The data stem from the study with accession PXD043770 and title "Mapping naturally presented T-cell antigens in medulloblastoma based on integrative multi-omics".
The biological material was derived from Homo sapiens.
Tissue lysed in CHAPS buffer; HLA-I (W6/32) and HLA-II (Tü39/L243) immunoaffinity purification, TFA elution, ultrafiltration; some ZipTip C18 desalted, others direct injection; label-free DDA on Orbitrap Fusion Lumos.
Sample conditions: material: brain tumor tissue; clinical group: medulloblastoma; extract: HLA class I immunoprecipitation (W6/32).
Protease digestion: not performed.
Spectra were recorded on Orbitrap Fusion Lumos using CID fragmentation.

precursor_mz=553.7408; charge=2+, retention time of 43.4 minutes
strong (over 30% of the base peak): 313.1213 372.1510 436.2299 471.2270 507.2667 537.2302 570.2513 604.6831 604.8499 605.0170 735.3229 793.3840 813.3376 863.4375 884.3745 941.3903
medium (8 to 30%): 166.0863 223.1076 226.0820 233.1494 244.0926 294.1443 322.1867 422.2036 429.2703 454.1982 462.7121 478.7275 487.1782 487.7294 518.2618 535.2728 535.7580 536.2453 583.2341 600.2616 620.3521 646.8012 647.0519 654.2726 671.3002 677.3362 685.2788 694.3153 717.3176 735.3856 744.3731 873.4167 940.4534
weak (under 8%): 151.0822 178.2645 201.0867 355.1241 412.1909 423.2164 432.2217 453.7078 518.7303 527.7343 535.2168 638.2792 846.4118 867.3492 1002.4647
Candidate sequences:
- AEGNPTDQAGF - 99%
Formula: C46H67N13O19
Calculated monoisotopic mass: 1105.4676 Da
Intensity explained: 32%
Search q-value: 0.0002
Source protein: Ankyrin repeat and LEM domain-containing protein 2 (ANKLE2, Q86XL3)
Position in protein: 141-151
Annotated peaks: 166.09 is y_1 | 201.09 is b_2 | 223.11 is y_2 | 294.14 is y_3 | 355.12 is b_4-NH3 | 372.15 is b_4 | 422.20 is y_4 | 537.23 is y_5 | 570.25 is b_6 | 638.28 is y_6 | 685.28 is b_7 | 717.32 is y_7-H2O | 813.34 is b_8 | 867.35 is b_9-NH3 | 884.37 is b_9 | 941.39 is b_10